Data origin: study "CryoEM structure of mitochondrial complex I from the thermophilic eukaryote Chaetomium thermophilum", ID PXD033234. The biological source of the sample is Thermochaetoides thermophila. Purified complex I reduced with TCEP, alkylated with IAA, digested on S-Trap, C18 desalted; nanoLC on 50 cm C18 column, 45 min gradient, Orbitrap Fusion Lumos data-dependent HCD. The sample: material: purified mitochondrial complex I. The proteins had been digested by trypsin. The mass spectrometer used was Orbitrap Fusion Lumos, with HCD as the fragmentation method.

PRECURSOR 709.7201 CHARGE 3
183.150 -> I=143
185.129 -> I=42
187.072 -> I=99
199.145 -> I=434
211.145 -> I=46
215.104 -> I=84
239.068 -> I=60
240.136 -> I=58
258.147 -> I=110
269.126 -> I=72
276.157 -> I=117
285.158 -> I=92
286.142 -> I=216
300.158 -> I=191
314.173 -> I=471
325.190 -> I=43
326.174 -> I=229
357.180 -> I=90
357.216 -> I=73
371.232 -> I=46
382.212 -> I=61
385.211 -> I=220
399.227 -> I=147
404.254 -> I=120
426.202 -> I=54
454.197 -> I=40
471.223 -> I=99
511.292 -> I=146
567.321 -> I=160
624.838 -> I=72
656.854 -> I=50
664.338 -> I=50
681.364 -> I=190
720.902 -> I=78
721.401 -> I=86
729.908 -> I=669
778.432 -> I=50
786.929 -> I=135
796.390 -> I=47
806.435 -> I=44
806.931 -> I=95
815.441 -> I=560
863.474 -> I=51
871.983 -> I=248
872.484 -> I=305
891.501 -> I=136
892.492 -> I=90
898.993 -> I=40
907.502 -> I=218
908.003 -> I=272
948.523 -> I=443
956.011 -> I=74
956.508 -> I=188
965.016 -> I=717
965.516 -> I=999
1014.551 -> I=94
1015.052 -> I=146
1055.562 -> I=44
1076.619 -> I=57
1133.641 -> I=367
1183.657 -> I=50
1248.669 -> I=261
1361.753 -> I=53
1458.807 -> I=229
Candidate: VVDALGNPIDGKGPINYKEK
Confidence: 0.99
Not ruled out: none
Modified residues: none; Precursor mass error: +0.6 ppm; Share of listed intensity explained: 94%; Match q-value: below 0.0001; Protein match: ATP synthase subunit alpha (CTHT_0073120, G0SHR7); Position in protein: 148-167; Observed mass: 2126.138 Da; Order not shown by the fragments: P14-I15, E19-K20
Matched peaks:
276.157,y2
404.254,y3
567.321,y4
681.364,y5
891.501,y7
948.523,y8
1076.619,y9
1133.641,y10
1248.669,y11
624.838,y11(2+)
1361.753,y12
1458.807,y13
729.908,y13(2+)
786.929,y14(2+)
815.441,y15(2+)
871.983,y16(2+)
907.502,y17(2+)
965.016,y18(2+)
1014.551,y19(2+)
199.145,b2
314.173,b3
385.211,b4
258.147,y2-H2O
664.338,y5-NH3
720.902,y13-H2O(2+)
721.401,y13-NH3(2+)
806.435,y15-H2O(2+)
806.931,y15-NH3(2+)
863.474,y16-NH3(2+)
898.993,y17-NH3(2+)
956.011,y18-H2O(2+)
956.508,y18-NH3(2+)
357.216,a4
183.150,int(PI-CO)
185.129,int(AL)
187.072,int(DA)
211.145,int(PI)
215.104,int(VD)
269.126,int(GNP)
285.158,int(LGN)
286.142,int(VDA)
300.158,int(DAL)
325.190,int(NPI)
326.174,int(PID)
357.180,int(DALG)
382.212,int(LGNP)
399.227,int(VDAL)
511.292,int(PIDGK)
872.484,y16(2+) 13C
908.003,y17(2+) 13C
965.516,y18(2+) 13C
1015.052,y19(2+) 13C